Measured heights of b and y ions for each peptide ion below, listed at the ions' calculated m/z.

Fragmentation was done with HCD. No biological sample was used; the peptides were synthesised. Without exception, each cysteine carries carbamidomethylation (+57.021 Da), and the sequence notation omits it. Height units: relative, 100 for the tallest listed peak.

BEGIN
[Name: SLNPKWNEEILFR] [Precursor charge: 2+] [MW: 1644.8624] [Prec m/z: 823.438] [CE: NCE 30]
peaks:
    175.1190;7 y1
    201.1234;13 b2
    315.1663;8 b3
    322.1874;5 y2
    435.2714;5 y3
    548.3555;6 y4
    617.8326;14 y9(2+)
    666.3589;100 y10(2+)
    677.3981;8 y5
    723.3804;30 y11(2+)
    726.3933;5 b6
    806.4407;9 y6
    840.4363;1 b7
    920.4836;29 y7
    1098.5215;1 b9
    1106.5629;57 y8
    1234.6578;8 y9
    1331.7107;33 y10
    1445.7535;4 y11
END

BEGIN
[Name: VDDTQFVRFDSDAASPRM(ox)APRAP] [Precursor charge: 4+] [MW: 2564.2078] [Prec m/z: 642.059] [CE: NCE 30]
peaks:
    116.0706;3 y1
    187.1077;17 y2
    215.1026;23 b2
    330.1296;8 b3
    431.1772;3 b4
    440.2616;2 y4
    481.2405;1 b8(2+)
    535.2822;2 y10(2+)
    570.8008;17 y11(2+)
    587.6214;6 y16(3+)
    620.6442;9 y17(3+)
    628.3142;2 y12(2+)
    636.6343;2 b17(3+)
    658.3341;1 y6
    669.6670;24 y18(3+)
    671.8303;9 y13(2+)
    706.3043;2 b6
    712.3532;24 y19(3+)
    729.3437;3 y14(2+)
    746.0358;23 y20(3+)
    784.3781;81 y21(3+)
    802.8779;4 y15(2+)
    817.3887;14 b22(3+)
    822.7204;100 y22(3+)
END

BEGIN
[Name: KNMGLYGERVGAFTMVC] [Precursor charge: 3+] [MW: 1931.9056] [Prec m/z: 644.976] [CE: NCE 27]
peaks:
    179.0485;100 y1
    243.1452;1 b2
    278.1169;30 y2
    409.1574;2 y3
    544.2912;2 b5
    638.8270;4 b12(2+)
    707.3545;2 b6
    712.3612;9 b13(2+)
    762.8850;42 b14(2+)
    828.4053;68 b15(2+)
    877.9395;50 b16(2+)
END

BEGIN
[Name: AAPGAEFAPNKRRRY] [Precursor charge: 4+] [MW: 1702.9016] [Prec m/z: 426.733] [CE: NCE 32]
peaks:
    143.0815;21 b2
    182.0812;8 y1
    330.5299;9 y7(3+)
    338.1823;2 y2
    354.2090;2 y8(3+)
    403.2318;17 y9(3+)
    446.2459;10 y10(3+)
    446.7648;2 y6(2+)
    469.9250;27 y11(3+)
    488.9321;100 y12(3+)
    495.2912;40 y7(2+)
    508.2832;6 b14(3+)
    521.2831;69 y13(3+)
    530.8098;19 y8(2+)
    604.3440;38 y9(2+)
    668.8653;28 y10(2+)
    704.3839;16 y11(2+)
    732.8946;50 y12(2+)
END

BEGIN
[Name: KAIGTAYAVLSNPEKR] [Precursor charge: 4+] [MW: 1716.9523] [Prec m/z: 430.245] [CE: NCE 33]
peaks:
    175.1190;73 y1
    200.1394;8 b2
    265.1583;20 y4(2+)
    303.2139;43 y2
    313.2234;8 b3
    322.1797;20 y5(2+)
    365.6957;48 y6(2+)
    370.2449;5 b4
    422.2378;100 y7(2+)
    432.2565;8 y3
    450.2455;2 y12(3+)
    471.2926;20 b5
    471.7720;48 y8(2+)
    507.2906;48 y9(2+)
    529.3093;85 y4
    542.3297;77 b6
    588.8222;8 y10(2+)
    643.3522;30 y5
    705.3930;20 b7
    730.3842;90 y6
    776.4301;10 b8
    843.4683;43 y7
    942.5367;5 y8
END